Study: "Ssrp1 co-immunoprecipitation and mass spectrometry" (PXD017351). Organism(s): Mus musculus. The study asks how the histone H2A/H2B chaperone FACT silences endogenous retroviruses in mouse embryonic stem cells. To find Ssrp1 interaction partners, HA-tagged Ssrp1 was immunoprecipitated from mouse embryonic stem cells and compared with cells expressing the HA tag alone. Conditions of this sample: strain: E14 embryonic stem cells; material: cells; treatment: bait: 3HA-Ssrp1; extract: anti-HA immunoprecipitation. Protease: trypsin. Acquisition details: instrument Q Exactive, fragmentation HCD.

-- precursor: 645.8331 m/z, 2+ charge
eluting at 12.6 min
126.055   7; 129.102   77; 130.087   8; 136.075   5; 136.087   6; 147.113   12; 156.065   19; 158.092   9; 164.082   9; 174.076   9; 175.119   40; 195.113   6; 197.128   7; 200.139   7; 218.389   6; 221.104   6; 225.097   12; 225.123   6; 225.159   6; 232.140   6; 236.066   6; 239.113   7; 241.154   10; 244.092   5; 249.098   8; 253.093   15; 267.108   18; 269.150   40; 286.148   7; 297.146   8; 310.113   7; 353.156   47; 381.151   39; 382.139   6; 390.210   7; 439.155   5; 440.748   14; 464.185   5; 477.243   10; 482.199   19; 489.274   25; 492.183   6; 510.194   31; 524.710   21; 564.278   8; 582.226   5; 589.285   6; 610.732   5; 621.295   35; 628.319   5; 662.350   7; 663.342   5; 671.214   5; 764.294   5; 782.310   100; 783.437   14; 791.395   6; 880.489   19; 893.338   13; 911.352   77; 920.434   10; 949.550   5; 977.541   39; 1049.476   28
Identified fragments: 175.119 y1 +R, 232.140 y2 +G, 662.350 y6, 791.395 y7 +E, 920.434 y8 +E, 1049.476 y9 +E, 589.285 y10++ +K, 158.092 y1-NH3, 225.159 b2-NH3
Peptide: IKEEETLSEGR
Probability correct: 90%
PTMs: none
Formula: C53H91N15O22
Calculated monoisotopic mass: 1289.6463 Da
Intensity explained: 11%
Bond coverage: 7 of 10
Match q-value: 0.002
From protein: DNA repair protein complementing XP-C cells homolog (Xpc, P51612)
Location: 362-372